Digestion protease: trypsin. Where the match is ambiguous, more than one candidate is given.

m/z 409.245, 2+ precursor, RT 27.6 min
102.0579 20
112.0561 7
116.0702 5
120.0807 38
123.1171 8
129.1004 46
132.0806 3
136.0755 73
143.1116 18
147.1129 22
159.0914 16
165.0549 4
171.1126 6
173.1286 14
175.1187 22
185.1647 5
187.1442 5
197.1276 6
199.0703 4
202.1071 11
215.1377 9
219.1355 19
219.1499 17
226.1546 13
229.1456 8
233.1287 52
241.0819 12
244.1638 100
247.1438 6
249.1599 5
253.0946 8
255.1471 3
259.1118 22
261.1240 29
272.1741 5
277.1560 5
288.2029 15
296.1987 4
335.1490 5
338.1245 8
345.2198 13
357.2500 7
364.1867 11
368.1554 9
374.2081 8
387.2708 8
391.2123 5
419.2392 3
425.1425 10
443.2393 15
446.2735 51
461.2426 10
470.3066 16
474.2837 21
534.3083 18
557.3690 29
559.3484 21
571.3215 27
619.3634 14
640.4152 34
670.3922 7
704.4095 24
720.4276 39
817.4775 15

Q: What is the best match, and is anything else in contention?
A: PYISLPK
Certainty: 85%

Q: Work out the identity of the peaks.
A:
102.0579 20 ?
112.0561 7 ?
116.0702 5 ?
120.0807 38 ?
123.1171 8 ?
129.1004 46 ?
132.0806 3 ?
136.0755 73 imm. Y
143.1116 18 ?
147.1129 22 y1
159.0914 16 ?
165.0549 4 ?
171.1126 6 ?
173.1286 14 ?
175.1187 22 ?
185.1647 5 ?
187.1442 5 ?
197.1276 6 ?
199.0703 4 ?
202.1071 11 ?
215.1377 9 ?
219.1355 19 ?
219.1499 17 ?
226.1546 13 y2-H2O
229.1456 8 ?
233.1287 52 a2
241.0819 12 ?
244.1638 100 y2
247.1438 6 ?
249.1599 5 ?
253.0946 8 ?
255.1471 3 ?
259.1118 22 ?
261.1240 29 b2
272.1741 5 ?
277.1560 5 ?
288.2029 15 ?
296.1987 4 ?
335.1490 5 ?
338.1245 8 ?
345.2198 13 ?
357.2500 7 y3
364.1867 11 int(YIS)
368.1554 9 ?
374.2081 8 b3
387.2708 8 ?
391.2123 5 ?
419.2392 3 ?
425.1425 10 ?
443.2393 15 ?
446.2735 51 ?
461.2426 10 b4
470.3066 16 ?
474.2837 21 ?
534.3083 18 ?
557.3690 29 y5
559.3484 21 ?
571.3215 27 ?
619.3634 14 ?
640.4152 34 ?
670.3922 7 ?
704.4095 24 ?
720.4276 39 y6
817.4775 15 prec

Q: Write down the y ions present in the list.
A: y1, y2, y3, y5 and y6.

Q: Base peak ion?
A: The ion y2 gives the peak at m/z 244.1638; it corresponds to the last 2 residues (PK), charge 1+.

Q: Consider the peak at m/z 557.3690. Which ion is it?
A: The identity of the m/z 557.3690 peak is y5: the last 5 residues (ISLPK), charge 1+.